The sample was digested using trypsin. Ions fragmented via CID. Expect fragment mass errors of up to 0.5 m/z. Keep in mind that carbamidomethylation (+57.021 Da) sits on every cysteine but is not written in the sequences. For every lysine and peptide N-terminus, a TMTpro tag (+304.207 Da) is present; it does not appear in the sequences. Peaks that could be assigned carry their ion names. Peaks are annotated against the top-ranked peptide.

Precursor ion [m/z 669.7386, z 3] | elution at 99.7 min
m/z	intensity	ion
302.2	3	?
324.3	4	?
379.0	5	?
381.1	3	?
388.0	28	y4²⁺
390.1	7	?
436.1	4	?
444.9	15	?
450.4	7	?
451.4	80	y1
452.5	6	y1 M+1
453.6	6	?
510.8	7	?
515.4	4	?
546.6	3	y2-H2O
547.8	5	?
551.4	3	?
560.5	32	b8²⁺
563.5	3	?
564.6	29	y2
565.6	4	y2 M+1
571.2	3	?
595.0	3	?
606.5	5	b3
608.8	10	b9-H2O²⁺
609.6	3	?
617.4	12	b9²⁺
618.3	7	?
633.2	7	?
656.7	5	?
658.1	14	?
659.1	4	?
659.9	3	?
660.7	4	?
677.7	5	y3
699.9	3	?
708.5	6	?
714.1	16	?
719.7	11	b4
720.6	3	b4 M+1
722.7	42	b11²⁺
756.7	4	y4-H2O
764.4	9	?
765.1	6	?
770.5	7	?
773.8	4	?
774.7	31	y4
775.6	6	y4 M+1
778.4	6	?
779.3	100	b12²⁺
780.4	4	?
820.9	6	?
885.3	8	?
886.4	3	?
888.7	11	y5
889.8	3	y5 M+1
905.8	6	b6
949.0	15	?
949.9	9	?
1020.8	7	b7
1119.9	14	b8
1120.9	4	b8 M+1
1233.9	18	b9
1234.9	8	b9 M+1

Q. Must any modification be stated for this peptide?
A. No, nothing to report.

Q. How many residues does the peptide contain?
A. The peptide is 13 residues long.

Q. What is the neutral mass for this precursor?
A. Mass (neutral) 2006.194 Da, computed as (m/z − 1.00728) × 3.

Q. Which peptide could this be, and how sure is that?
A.
#1 STLIGEDVNPLIK | 99%